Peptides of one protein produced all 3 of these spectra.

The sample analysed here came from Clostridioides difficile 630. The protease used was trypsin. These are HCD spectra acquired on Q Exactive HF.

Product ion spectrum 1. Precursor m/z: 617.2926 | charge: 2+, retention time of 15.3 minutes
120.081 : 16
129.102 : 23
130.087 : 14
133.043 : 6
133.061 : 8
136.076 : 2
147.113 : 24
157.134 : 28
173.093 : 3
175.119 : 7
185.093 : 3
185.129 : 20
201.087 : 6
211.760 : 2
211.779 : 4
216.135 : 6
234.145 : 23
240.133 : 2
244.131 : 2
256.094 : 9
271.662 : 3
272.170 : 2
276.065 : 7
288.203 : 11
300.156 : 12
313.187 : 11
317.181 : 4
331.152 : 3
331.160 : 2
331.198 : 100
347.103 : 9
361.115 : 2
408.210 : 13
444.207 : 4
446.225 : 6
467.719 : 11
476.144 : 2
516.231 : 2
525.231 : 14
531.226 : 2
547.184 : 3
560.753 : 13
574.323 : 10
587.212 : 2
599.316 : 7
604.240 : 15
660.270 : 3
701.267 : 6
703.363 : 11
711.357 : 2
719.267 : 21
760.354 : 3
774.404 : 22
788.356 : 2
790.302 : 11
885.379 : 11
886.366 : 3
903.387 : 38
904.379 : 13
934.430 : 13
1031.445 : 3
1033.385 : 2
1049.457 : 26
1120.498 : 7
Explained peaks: {"147.113": "y1", "234.145": "y2", "331.198": "y3", "446.225": "y4", "574.323": "y5", "703.363": "y6", "774.404": "y7", "934.430": "y8", "467.719": "y8++", "1049.457": "y9", "525.231": "y9++", "1120.498": "y10", "560.753": "y10++", "185.129": "b2", "300.156": "b3", "531.226": "b5", "660.270": "b6", "788.356": "b7", "903.387": "b8", "129.102": "y1-H2O", "130.087": "y1-NH3", "216.135": "y2-H2O", "313.187": "y3-H2O", "1031.445": "y9-H2O", "516.231": "y9-H2O++", "885.379": "b8-H2O", "886.366": "b8-NH3", "157.134": "a2", "173.093": "internal AE-CO", "185.093": "internal PS", "201.087": "internal AE", "244.131": "internal KD", "276.065": "internal DC[Carbamidomethyl]", "347.103": "internal ADC[Carbamidomethyl]", "361.115": "internal C[Carbamidomethyl]AE", "444.207": "internal AEKD", "476.144": "internal DC[Carbamidomethyl]AE", "133.043": "C(cam) immonium"}
Call: LADC[Carbamidomethyl]AEKDPSK
Estimated probability: 0.99

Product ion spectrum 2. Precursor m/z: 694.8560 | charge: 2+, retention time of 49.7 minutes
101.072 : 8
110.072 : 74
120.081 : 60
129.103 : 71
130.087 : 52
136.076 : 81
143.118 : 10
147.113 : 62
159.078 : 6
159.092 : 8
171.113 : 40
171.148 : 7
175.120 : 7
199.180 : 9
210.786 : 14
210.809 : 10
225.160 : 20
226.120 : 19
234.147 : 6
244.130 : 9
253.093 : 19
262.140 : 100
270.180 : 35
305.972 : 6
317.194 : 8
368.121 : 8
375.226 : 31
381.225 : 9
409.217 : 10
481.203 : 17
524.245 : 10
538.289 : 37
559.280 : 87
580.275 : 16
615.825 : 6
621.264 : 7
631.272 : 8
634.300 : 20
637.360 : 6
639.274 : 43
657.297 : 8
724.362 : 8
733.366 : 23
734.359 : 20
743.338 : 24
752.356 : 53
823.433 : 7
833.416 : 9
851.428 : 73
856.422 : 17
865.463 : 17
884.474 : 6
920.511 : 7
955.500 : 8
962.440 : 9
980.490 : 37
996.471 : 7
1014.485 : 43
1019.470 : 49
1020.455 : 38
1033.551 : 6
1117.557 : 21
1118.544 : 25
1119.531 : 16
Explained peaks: {"147.113": "y1", "262.140": "y2", "375.226": "y3", "538.289": "y4", "637.360": "y5", "865.463": "y7", "980.490": "y8", "1117.557": "y9", "559.280": "y9++", "615.825": "y10++", "159.078": "b2", "409.217": "b4", "524.245": "b5", "639.274": "b6", "752.356": "b7", "851.428": "b8", "1014.485": "b9", "129.103": "y1-H2O", "130.087": "y1-NH3", "244.130": "y2-H2O", "621.264": "b6-H2O", "734.359": "b7-H2O", "833.416": "b8-H2O", "996.471": "b9-H2O", "381.225": "a4", "724.362": "a7", "823.433": "a8", "143.118": "internal GI-CO", "171.113": "internal GI", "253.093": "internal HD", "368.121": "internal HDD", "481.203": "internal IHDD", "110.072": "H immonium", "136.076": "Y immonium"}
Call: TGIHDDIVYIDK
Estimated probability: 0.99

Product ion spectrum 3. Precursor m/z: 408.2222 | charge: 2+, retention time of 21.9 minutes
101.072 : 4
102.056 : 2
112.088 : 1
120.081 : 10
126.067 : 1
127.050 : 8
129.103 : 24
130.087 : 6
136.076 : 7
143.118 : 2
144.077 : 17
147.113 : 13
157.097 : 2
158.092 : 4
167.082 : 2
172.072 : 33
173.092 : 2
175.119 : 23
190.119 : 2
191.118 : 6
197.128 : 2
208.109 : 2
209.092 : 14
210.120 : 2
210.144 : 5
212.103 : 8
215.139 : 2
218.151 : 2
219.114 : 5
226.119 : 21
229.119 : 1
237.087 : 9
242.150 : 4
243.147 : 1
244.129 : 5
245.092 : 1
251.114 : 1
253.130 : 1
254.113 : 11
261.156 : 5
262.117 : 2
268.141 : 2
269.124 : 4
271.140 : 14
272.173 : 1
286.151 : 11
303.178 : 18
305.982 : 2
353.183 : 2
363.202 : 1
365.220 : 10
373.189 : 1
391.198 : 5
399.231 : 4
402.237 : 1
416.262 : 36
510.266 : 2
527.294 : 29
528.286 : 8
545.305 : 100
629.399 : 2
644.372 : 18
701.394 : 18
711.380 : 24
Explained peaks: {"175.119": "y1", "303.178": "y2", "416.262": "y3", "545.305": "y4", "644.372": "y5", "701.394": "y6", "172.072": "b2", "271.140": "b3", "158.092": "y1-NH3", "286.151": "y2-NH3", "399.231": "y3-NH3", "527.294": "y4-H2O", "253.130": "b3-H2O", "254.113": "b3-NH3", "144.077": "a2", "243.147": "a3", "129.103": "internal GV-CO", "157.097": "internal GV", "229.119": "internal VE", "242.150": "internal LQ", "101.072": "Q immonium", "102.056": "E immonium", "112.088": "R-NH3 immonium"}
Call: NGVELQR
Estimated probability: 0.99

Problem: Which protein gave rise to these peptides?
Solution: DNA gyrase subunit B (gyrB, Q18C89).

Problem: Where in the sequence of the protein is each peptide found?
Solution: TGIHDDIVYIDK (234-245), LADCAEKDPSK (407-417), NGVELQR (561-567).

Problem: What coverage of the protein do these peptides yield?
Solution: They cover 30 of 633 residues (5%).